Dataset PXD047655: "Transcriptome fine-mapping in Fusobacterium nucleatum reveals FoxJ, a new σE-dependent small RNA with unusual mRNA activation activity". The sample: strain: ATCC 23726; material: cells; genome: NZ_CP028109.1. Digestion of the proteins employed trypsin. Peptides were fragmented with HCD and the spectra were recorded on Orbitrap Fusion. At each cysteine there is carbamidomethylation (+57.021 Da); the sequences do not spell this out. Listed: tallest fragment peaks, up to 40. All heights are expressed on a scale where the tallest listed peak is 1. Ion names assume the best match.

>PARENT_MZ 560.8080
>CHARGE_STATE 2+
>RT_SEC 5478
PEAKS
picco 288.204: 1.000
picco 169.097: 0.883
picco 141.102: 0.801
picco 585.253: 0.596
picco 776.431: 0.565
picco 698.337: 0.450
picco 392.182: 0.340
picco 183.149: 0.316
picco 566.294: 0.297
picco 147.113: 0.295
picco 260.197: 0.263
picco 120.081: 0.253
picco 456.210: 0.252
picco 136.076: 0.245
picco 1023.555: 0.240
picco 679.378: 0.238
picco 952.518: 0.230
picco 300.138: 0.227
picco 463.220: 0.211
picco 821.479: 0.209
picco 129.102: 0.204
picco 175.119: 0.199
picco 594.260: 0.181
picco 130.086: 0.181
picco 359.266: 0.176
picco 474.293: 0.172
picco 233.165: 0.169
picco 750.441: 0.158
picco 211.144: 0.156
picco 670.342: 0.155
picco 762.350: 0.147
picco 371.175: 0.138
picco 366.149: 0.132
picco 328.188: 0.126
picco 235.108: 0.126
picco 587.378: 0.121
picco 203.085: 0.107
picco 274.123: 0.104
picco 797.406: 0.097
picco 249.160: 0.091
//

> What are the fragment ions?
147.113	y1 +K
260.197	y2 +I
359.266	y3 +V
474.293	y4 +D
587.378	y5 +L
750.441	y6 +Y
821.479	y7 +A
952.518	y8 +M
1023.555	y9 +A
169.097	b2 +PA
300.138	b3 +M
371.175	b4 +A
762.350	b7 +YLD
129.102	y1-18
130.086	y1-17
141.102	a2
203.085	AM internal
235.108	AY internal
274.123	AMA internal
328.188	LDV internal
366.149	MAY internal
392.182	YLD internal
463.220	AYLD internal
136.076	immonium Y

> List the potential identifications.
PAMAYLDVIK
How sure: 0.99

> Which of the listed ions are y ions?
y1, y2, y3, y4, y5, y6, y7, y8 and y9.